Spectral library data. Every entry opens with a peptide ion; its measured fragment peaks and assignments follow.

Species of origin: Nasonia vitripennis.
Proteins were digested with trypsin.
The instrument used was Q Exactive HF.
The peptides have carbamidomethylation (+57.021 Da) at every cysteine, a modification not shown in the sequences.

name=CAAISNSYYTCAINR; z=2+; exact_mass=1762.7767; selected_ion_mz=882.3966
ProductMz, relative abundance, ion
133.04, 0.04, a1
141.07, 0.03, 
157.13, 0.03, 
175.12, 0.03, y1
202.08, 0.01, int SN
204.08, 0.14, a2
212.10, 0.01, 
215.22, 0.01, 
232.07, 0.27, b2
275.12, 0.02, a3
286.09, 0.01, 
289.16, 0.07, y2
303.11, 1.00, b3
345.12, 0.01, 
372.13, 0.02, 
388.20, 0.08, a4
390.14, 0.03, 
402.25, 0.03, y3
416.19, 0.07, b4
473.29, 0.05, y4
486.18, 0.01, 
503.23, 0.02, b5
633.31, 0.07, y5
669.26, 0.01, 
734.36, 0.14, y6
874.92, 0.01, 
897.42, 0.20, y7
1060.48, 0.17, y8
1147.52, 0.17, y9
1170.54, 0.02, 
1241.58, 0.03, 
1244.54, 0.03, y10-NH3
1261.56, 0.21, y10
1313.56, 0.01, 
1330.60, 0.04, 
1331.57, 0.08, y11-NH3
1348.59, 0.68, y11
1444.66, 0.03, y12-NH3
1445.64, 0.01, 
1461.68, 0.17, y12
1515.70, 0.01, y13-NH3
1516.68, 0.02, 
1532.72, 0.10, y13
Confidence: very strong, 99%

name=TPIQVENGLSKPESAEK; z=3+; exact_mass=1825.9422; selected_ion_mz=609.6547
ProductMz, relative abundance, ion
129.10, 0.88, y1-H2O
130.09, 0.25, y1-NH3
136.08, 0.10, 
147.11, 0.39, y1
171.11, 0.47, a2
175.12, 0.11, 
183.15, 0.41, int PI-CO
195.08, 0.15, 
199.11, 0.34, b2
200.14, 0.13, 
201.12, 0.40, int LS
211.14, 0.16, int PI
216.10, 0.14, 
216.13, 0.18, int SK
229.12, 0.23, int VE
230.11, 0.39, 
239.10, 0.16, 
242.15, 0.24, int IQ
258.14, 0.13, y2-H2O
276.16, 0.10, y2
299.06, 0.14, 
307.14, 0.26, 
312.19, 0.18, b3
339.20, 0.17, int PIQ
355.07, 0.69, 
359.16, 0.13, 
420.23, 0.18, 
431.71, 0.38, 
434.23, 0.17, y4
440.25, 0.17, b4
491.26, 0.21, 
567.30, 0.10, 
575.97, 0.32, y16^3
580.30, 0.16, y11^2
589.30, 0.12, 
603.65, 0.10, precursor-H2O^3
604.33, 0.12, 
635.82, 0.10, y12-H2O^2
642.31, 0.12, y6-H2O
644.33, 0.10, 
644.82, 0.30, y12^2
660.32, 1.00, y6
694.36, 0.51, y13^2
731.32, 0.11, 
732.40, 0.11, 
749.38, 0.20, y14-H2O^2
749.87, 0.47, y14-NH3^2
758.39, 0.51, y14^2
788.42, 0.14, y7
798.42, 0.16, 
814.93, 0.39, y15^2
839.43, 0.20, b8
843.43, 0.13, 
861.45, 0.19, 
862.41, 0.46, 
863.43, 0.18, 
863.95, 0.10, 
875.45, 0.47, y8
903.44, 0.14, 
974.48, 0.11, 
976.48, 0.10, 
990.49, 0.71, 
1045.55, 0.11, y10
1159.59, 0.15, y11
Confidence: very strong, 99%

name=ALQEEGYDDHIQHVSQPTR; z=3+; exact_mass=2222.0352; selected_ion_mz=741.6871
ProductMz, relative abundance, ion
157.13, 1.00, a2
175.12, 0.13, y1
185.13, 0.38, b2
230.11, 0.10, int QE-CO
240.10, 0.08, int QE-H2O
241.08, 0.19, 
242.15, 0.12, int LQ
251.15, 0.03, 
258.11, 0.25, int QE
313.19, 0.31, b3
356.19, 0.03, y3-NH3
369.14, 0.04, int QEE-H2O
370.13, 0.07, 
373.22, 0.38, y3
387.15, 0.09, int QEE
412.72, 0.09, y7^2
427.15, 0.04, 
442.23, 0.12, b4
501.28, 0.13, y4
533.29, 0.07, y9^2
571.28, 0.07, b5
588.21, 0.05, 
588.31, 0.72, y5
601.82, 0.40, y10^2
659.34, 0.30, y11^2
668.29, 0.04, 
668.63, 0.11, 
668.76, 0.04, 
674.31, 0.33, 
687.38, 0.36, y6
701.28, 0.04, 
704.25, 0.04, 
708.33, 0.03, y12-NH3^2
716.85, 0.27, y12^2
798.38, 0.15, y13^2
817.88, 0.08, y14-H2O^2
824.44, 0.49, y7
826.89, 0.84, y14^2
829.33, 0.03, 
830.33, 0.07, 
882.40, 0.19, y15-H2O^2
882.90, 0.25, y15-NH3^2
891.41, 0.58, y15^2
935.47, 0.03, y8-NH3
937.92, 0.04, 
938.42, 0.10, 
946.93, 0.40, y16-H2O^2
952.29, 0.03, 
952.49, 0.57, y8
955.94, 0.78, y16^2
959.38, 0.10, 
966.40, 0.03, 
1001.95, 0.03, 
1002.45, 0.15, 
1010.95, 0.15, y17-H2O^2
1011.45, 0.62, y17-NH3^2
1019.96, 0.20, y17^2
1065.59, 0.24, y9
1066.57, 0.11, 
1087.43, 0.07, 
1198.47, 0.08, 
1202.63, 0.09, y10
1317.67, 0.03, y11
1335.51, 0.04, 
Confidence: very strong, 99%

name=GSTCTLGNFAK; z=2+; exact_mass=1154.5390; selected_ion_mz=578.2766
ProductMz, relative abundance, ion
84.04, 0.20, 
84.08, 0.36, Imm-K-NH3
86.10, 0.38, Imm-L/I
87.06, 0.08, Imm-N
99.06, 0.17, 
101.07, 0.09, 
102.06, 0.11, 
110.07, 0.35, 
117.07, 0.08, a2
119.08, 0.20, 
120.08, 0.27, Imm-F
129.10, 0.93, y1-H2O
130.09, 0.15, y1-NH3
133.04, 0.25, Imm-C(cam)
136.08, 0.37, 
145.06, 0.17, b2
147.04, 0.18, 
147.11, 0.52, y1
153.07, 0.05, 
171.08, 0.11, 
171.11, 0.07, int LG
171.15, 0.36, 
175.12, 0.20, 
182.09, 0.09, 
190.05, 0.27, 
197.13, 0.05, int TL-H2O
199.14, 0.13, 
200.10, 0.05, 
200.14, 0.15, y2-H2O
201.12, 0.09, y2-NH3
210.09, 0.09, 
215.14, 0.07, int TL
218.15, 0.25, y2
226.12, 0.13, 
228.10, 0.36, b3-H2O
234.09, 0.12, int TC-CO
244.07, 0.08, int TC-H2O
244.13, 0.15, 
245.13, 0.13, 
261.16, 0.05, 
262.08, 0.28, int TC
299.14, 0.09, 
304.10, 0.18, 
319.14, 0.12, int GNF
365.22, 0.18, y3
375.23, 0.08, 
401.22, 0.14, 
430.22, 0.14, 
451.74, 0.29, 
455.73, 0.10, y8^2
479.26, 0.14, y4
497.24, 0.14, y9-H2O^2
536.28, 0.95, y5
561.31, 0.05, 
618.33, 0.19, 
636.34, 0.11, 
649.37, 0.62, y6
737.39, 0.32, 
750.41, 1.00, y7
910.44, 0.47, y8
916.44, 0.10, 
964.51, 0.12, 
965.52, 0.05, 
1011.49, 0.12, y9
Confidence: very strong, 99%

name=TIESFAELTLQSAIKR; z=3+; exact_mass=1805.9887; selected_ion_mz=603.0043
ProductMz, relative abundance, ion
129.10, 0.13, 
130.07, 0.05, 
136.08, 0.18, 
138.05, 0.07, 
142.12, 0.04, 
143.12, 0.05, 
147.11, 0.06, 
159.09, 0.07, 
159.11, 0.11, 
169.13, 0.05, 
175.12, 0.20, y1
185.16, 0.30, 
187.11, 0.05, 
187.14, 1.00, a2
200.14, 0.09, y3-NH3^2
201.09, 0.06, int AE
201.12, 0.07, 
207.11, 0.06, int SF-CO
213.16, 0.14, 
214.12, 0.05, 
215.14, 0.24, b2
217.14, 0.05, 
219.08, 0.06, 
228.13, 0.07, 
235.11, 0.05, int SF
243.13, 0.04, int IE
327.20, 0.15, 
330.11, 0.05, 
346.14, 0.07, 
375.15, 0.05, 
384.16, 0.05, 
391.20, 0.05, 
417.17, 0.05, 
435.18, 0.06, 
443.19, 0.05, 
451.23, 0.12, 
488.32, 0.09, 
515.33, 0.05, y9^2
564.31, 0.13, 
574.37, 0.11, y5
601.40, 0.16, 
615.36, 0.08, y11^2
646.37, 0.24, 
679.34, 0.09, 
688.90, 0.05, y12^2
702.43, 0.15, y6
732.41, 0.08, y13^2
745.44, 0.05, 
749.30, 0.04, 
760.35, 0.04, b7-H2O
764.47, 0.30, 
787.93, 0.08, y14-H2O^2
793.38, 0.26, 
796.94, 0.21, y14^2
797.92, 0.06, 
815.51, 0.14, y7
877.56, 0.10, 
892.45, 0.16, 
916.56, 0.27, y8
991.59, 0.32, 
1029.64, 0.15, y9
1039.52, 0.06, 
1158.68, 0.12, y10
1229.72, 0.06, y11
Confidence: very strong, 99%

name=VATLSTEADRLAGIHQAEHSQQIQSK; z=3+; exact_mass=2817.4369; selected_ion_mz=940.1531
ProductMz, relative abundance, ion
216.13, 0.15, y2-H2O
234.14, 0.60, y2
254.15, 0.26, b3-H2O
272.16, 0.64, b3
344.19, 0.25, y3-H2O
345.17, 0.23, y3-NH3
362.20, 0.54, y3
475.28, 0.29, y4
603.34, 0.17, y5
642.31, 0.17, y11^2
702.89, 0.32, 
710.85, 0.65, y12^2
731.40, 0.17, y6
768.41, 0.50, b15^2
782.05, 0.32, 
795.90, 0.23, y14^2
812.41, 0.18, 
818.44, 0.58, y7
819.75, 0.15, 
832.44, 0.70, b16^2
862.44, 0.32, 
867.96, 0.38, b17^2
883.45, 0.65, y24^3
888.45, 0.17, 
907.14, 0.22, 
907.47, 0.51, 
907.99, 0.21, 
911.49, 0.25, 
922.45, 0.22, 
928.14, 0.16, 
930.48, 0.18, 
931.45, 0.20, 
932.48, 0.52, b18^2
934.15, 0.95, precursor-H2O^3
935.45, 0.17, 
955.49, 0.66, y8
966.01, 0.48, y17^2
1001.01, 0.28, b19^2
1044.53, 0.23, b10
1059.05, 0.18, y19^2
1059.53, 0.19, 
1084.54, 0.47, y9
1108.55, 0.28, b21^2
1123.58, 0.26, y20^2
1124.06, 0.23, 
1145.52, 0.16, 
1155.58, 0.79, y10
1172.59, 0.71, b22^2
1209.09, 0.28, y22-NH3^2
1217.61, 1.00, y22^2
1228.65, 0.38, b12
1229.13, 0.68, b23^2
1266.61, 0.25, y11-NH3
1274.15, 0.38, y23^2
1283.63, 0.32, y11
1285.67, 0.30, b13
1293.16, 0.59, b24^2
1324.67, 0.40, y24^2
1370.76, 0.18, a14
1398.76, 0.92, b14
1420.68, 0.24, y12
1523.67, 0.25, 
1535.80, 0.27, b15
1536.83, 0.22, 
Confidence: very strong, 99%